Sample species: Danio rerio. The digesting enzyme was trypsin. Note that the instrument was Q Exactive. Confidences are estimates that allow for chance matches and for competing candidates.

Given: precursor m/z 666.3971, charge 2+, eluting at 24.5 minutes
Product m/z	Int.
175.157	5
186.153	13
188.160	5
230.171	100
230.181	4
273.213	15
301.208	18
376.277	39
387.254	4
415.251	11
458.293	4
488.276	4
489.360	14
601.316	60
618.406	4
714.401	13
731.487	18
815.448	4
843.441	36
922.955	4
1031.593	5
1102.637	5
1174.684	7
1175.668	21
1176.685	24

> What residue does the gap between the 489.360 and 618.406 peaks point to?
With a residue mass of 129.043, glutamate (E) matches the gap of 129.046.

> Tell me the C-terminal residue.
Lysine [K].

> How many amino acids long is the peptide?
8 amino acid residues.

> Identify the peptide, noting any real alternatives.
[TMT6plex]-ANADLELK[TMT6plex]
How sure: 0.99
Runners-up: none

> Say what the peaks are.
376.277  y1
489.360  y2
618.406  y3
731.487  y4
1031.593  y7
301.208  b1
415.251  b2
601.316  b4
714.401  b5
843.441  b6
273.213  a1
387.254  a2
458.293  a3
815.448  a6
230.171  tag ion